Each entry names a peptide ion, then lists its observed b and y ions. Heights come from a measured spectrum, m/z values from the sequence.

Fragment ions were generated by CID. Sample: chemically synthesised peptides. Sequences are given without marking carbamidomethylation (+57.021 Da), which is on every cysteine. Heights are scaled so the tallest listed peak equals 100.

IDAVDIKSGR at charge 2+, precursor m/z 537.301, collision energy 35
175.12	5	y1+
229.12	12	b2+
232.14	2	y2+
280.68	3	y5++
300.16	18	b3+
319.17	14	y3+
338.19	7	y6++
387.73	9	y7++
399.22	5	b4+
421.73	1	b8++
423.25	100	y8++
447.27	22	y4+
480.76	50	y9++
514.25	16	b5+
560.35	24	y5+
627.33	4	b6+
675.38	46	y6+
774.45	9	y7+
842.46	1	b8+
845.48	10	y8+
899.48	3	b9+
960.51	3	y9+

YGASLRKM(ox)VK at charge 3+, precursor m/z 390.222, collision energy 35
147.11	3	y1+
221.09	6	b2+
379.16	7	b4+
439.27	9	y7++
462.24	2	b8++
474.79	24	y8++
503.30	100	y9++
511.78	1	b9++
521.31	3	y4+

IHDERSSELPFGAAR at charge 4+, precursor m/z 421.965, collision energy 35
159.10	1	y3++
175.12	2	y1+
187.61	6	y4++
246.16	9	y2+
309.67	49	y6++
317.19	7	y3+
356.51	2	b9+++
366.18	4	b3+
374.21	78	y4+
388.86	38	b10+++
413.20	10	b7++
437.88	5	b11+++
440.56	4	y12+++
456.89	13	b12+++
477.72	14	b8++
478.90	3	y13+++
480.57	3	b13+++
504.25	1	b14+++
521.28	18	y5+
534.26	100	b9++
582.79	59	b10++
618.34	5	y6+
656.32	23	b11++
684.83	9	b12++

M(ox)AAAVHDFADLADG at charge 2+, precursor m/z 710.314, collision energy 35
262.10	4	y3+
290.12	1	b3+
361.15	2	b4+
375.19	3	y4+
460.22	2	b5+
465.71	1	b9++
480.71	1	y9++
490.21	3	y5+
523.22	15	b10++
530.24	5	y10++
561.25	2	y6+
565.76	25	y11++
579.77	82	b11++
597.28	4	b6+
601.28	14	y12++
615.28	100	b12++
636.80	3	y13++
672.80	70	b13++
859.38	6	b8+
930.41	13	b9+
960.41	3	y9+
1045.44	16	b10+
1059.47	3	y10+
1130.51	4	y11+
1158.52	20	b11+
1201.55	1	y12+
1229.56	4	b12+

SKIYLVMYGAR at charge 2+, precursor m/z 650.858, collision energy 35
216.13	19	b2+
246.16	2	y2+
303.18	9	y3+
329.22	24	b3+
405.22	2	y7++
466.24	26	y4+
492.28	21	b4+
499.77	1	b8++
543.29	14	y9++
597.28	46	y5+
605.37	32	b5+
607.34	5	y10++
696.35	61	y6+
704.43	27	b6+
809.43	46	y7+
835.47	16	b7+
972.50	100	y8+
998.54	13	b8+
1055.56	4	b9+
1085.58	79	y9+
1126.60	4	b10+

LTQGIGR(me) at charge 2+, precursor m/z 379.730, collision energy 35
189.13	2	y1+
215.14	46	b2+
246.16	21	y2+
272.66	51	y5++
323.19	17	y6++
343.20	9	b3+
359.24	8	y3+
400.22	4	b4+
416.26	59	y4+
513.30	9	b5+
544.32	100	y5+
570.32	2	b6+
645.37	8	y6+

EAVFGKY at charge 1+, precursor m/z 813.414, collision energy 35
300.16	21	b3+
310.18	21	y2+
367.20	41	y3+
447.22	22	b4+
504.25	37	b5+
514.27	100	y4+
613.33	39	y5+
632.34	97	b6+
684.37	36	y6+

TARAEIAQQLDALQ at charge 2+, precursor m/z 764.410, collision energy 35
260.16	17	y2+
329.19	7	b3+
331.20	6	y3+
357.20	4	b7++
400.23	3	b4+
446.22	13	y4+
485.26	6	b9++
529.27	21	b5+
541.80	14	b10++
559.31	19	y5+
599.31	17	b11++
634.83	100	b12++
642.36	61	b6+
678.37	25	y12++
687.37	31	y6+
691.38	93	b13++
713.39	46	b7+
815.43	23	y7+
841.45	56	b8+
886.46	33	y8+
969.51	43	b9+
999.55	12	y9+
1082.60	54	b10+
1128.59	2	y10+
1197.62	33	b11+
1199.63	5	y11+
1268.66	61	b12+
1381.74	78	b13+